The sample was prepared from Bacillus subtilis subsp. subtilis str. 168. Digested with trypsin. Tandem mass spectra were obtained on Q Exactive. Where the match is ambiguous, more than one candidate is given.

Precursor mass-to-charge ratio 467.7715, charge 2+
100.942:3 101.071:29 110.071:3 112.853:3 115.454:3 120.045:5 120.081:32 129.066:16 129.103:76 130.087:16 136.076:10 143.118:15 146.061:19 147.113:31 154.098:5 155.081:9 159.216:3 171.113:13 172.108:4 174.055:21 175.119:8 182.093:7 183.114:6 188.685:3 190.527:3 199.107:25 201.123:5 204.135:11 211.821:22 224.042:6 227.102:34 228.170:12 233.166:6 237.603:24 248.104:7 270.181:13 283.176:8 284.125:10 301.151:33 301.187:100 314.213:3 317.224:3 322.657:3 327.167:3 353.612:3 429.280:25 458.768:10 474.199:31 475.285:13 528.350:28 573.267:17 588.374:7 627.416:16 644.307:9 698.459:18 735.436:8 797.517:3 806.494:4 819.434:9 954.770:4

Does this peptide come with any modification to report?
No modifications to list.

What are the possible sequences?
1. QAFISAGLK | confident, 98%

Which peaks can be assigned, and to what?
a1 at 101.07, F immonium at 120.08, y1-H2O at 129.10, y1-NH3 at 130.09, y1 at 147.11, a2 at 172.11, b2-H2O at 182.09, y3 at 317.22, prec-H2O++ at 458.77, y5 at 475.29, y6 at 588.37, y7 at 735.44

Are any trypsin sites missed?
No missed sites.